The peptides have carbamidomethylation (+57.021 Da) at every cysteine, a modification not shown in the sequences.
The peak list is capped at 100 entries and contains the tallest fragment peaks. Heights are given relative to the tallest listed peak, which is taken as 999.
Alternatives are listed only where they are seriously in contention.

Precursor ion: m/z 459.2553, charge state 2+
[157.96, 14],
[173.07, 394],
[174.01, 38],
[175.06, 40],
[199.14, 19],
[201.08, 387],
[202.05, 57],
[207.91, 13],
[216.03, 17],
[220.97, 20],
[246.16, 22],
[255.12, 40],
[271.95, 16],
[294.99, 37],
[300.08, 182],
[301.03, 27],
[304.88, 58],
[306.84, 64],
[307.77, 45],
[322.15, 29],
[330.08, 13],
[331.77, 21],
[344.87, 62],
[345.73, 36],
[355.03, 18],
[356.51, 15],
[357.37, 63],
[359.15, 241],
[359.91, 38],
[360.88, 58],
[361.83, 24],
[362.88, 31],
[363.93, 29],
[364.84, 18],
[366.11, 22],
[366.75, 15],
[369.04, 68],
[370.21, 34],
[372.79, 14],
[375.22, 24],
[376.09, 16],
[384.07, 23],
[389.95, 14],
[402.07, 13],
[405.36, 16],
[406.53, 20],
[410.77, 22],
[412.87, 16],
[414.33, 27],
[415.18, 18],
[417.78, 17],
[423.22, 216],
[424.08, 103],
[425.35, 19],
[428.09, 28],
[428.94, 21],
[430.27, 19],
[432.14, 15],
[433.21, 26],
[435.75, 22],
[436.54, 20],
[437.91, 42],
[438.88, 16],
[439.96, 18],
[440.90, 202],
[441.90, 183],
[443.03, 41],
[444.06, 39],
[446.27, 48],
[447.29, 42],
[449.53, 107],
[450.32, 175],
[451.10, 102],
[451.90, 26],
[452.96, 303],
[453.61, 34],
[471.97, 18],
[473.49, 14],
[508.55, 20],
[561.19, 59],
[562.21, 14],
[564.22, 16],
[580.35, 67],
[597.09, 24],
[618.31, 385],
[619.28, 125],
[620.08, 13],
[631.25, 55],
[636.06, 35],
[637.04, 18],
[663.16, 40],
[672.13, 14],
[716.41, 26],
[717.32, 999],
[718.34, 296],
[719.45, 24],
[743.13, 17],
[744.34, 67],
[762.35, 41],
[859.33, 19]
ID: SIVGDSIAR (99%)
Molecular formula: C38H68N12O14 | Calculated monoisotopic mass: 916.4978 Da | Precursor error: -1.9 ppm | Matched intensity: 49% | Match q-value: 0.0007 | Order taken from the database: S1-I2
Assignments: 173.07: a2; 175.06: y1; 201.08: b2; 246.16: y2; 300.08: b3; 359.15: y3; 446.27: y4; 450.32: precursor-H2O^2+; 561.19: y5; 562.21: y5 M+1; 618.31: y6; 619.28: y6 M+1; 717.32: y7; 718.34: y7 M+1

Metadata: Biological source: Pieris rapae rapae. The sample: health: wild-caught adult male. Protein cleavage by trypsin. Mass spectrometer: Orbitrap Fusion Lumos. Fragmentation method: CID. The fragment scans are low resolution (about ±0.5 m/z).